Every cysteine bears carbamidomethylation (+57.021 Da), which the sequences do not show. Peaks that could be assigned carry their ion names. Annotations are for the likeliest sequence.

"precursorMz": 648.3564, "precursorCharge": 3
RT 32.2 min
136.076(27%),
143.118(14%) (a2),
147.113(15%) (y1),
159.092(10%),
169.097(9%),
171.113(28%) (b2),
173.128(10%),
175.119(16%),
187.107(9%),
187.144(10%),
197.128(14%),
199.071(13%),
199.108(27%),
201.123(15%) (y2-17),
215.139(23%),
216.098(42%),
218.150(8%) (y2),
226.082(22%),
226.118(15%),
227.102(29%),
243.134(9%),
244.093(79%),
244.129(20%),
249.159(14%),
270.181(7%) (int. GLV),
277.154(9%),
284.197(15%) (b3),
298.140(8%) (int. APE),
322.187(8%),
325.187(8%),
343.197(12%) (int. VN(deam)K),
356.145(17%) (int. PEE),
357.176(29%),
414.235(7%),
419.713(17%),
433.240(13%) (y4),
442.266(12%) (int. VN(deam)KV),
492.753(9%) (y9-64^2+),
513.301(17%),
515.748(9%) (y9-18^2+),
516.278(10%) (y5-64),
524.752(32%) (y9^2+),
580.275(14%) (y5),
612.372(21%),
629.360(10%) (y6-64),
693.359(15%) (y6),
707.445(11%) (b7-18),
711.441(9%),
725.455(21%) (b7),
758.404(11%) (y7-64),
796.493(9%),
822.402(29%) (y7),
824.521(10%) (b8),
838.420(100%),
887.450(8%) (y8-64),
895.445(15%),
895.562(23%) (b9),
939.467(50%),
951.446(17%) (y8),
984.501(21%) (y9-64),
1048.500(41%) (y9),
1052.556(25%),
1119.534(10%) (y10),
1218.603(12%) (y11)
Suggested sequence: IGLVN(deam)KVVAPEELM(ox)NTAK [95%]
Matched intensity: 40% | Cleavages seen: 12 of 17 | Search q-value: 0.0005 | Source protein: short-chain-enoyl-CoA hydratase (crt, C7G753) | Organism: Roseburia intestinalis | Observed mass: 1942.047 Da

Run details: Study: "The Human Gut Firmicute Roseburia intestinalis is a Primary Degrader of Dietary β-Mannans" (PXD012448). The sample analysed here came from Roseburia intestinalis L1-82. Experimental condition: strain: L1-82; genome: PRJNA30005; medium: YCFA with 0.5% acetylated galactoglucomannan; time: mid-exponential phase. Proteins were subjected to digestion with trypsin. MS2 spectra: HCD, acquired on Q Exactive.